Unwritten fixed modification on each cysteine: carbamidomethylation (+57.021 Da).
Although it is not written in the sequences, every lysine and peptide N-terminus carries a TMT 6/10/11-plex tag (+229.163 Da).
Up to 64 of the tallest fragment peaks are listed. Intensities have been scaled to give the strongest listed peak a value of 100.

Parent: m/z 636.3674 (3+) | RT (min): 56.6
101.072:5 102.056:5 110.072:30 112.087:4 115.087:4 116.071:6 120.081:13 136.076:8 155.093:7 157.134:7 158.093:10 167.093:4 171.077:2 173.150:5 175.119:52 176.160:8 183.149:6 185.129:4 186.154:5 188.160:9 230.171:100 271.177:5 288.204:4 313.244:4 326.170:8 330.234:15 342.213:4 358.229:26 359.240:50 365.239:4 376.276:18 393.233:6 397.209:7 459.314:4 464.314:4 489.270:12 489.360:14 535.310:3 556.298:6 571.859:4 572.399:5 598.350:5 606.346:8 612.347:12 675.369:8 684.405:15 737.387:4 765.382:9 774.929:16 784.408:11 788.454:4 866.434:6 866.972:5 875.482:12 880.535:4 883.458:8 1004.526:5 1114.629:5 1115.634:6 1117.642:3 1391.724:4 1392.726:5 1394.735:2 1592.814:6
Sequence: QMFETKPLDALR
Reliability: very strong, 99%
Lower-ranked matches: none
Elemental formula: C80[13C]8H145N19[15N]2O23S
Calculated mass: 1906.0752 Da
Backbone bonds with an ion: 8 of 11
Protein match: Xin actin-binding repeat-containing protein 1 (Xirp1, O70373)
Residues: 158-169
Assigned peaks:
ion	m/z
y1	175.119
y2	288.204
y3	359.240
y6	684.405
y8 2+	571.859
b1	358.229
b2	489.270
b4	765.382
b5	866.434
b6 2+	612.347
b9 2+	774.929
y1-NH3	158.093
y2-NH3	271.177
y3-NH3	342.213
a1	330.234
a4	737.387
internal PLD	326.170
internal PLDA	397.209
imm Q	101.072
imm E	102.056
imm R-NH3	112.087
imm F	120.081
whole tag	230.171

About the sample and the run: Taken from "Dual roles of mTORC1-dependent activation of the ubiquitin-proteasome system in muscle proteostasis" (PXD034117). The sample material stems from Mus musculus. The sample: material: skeletal muscle. The protein sample was treated with trypsin for digestion. The peptides were measured on Q Exactive HF.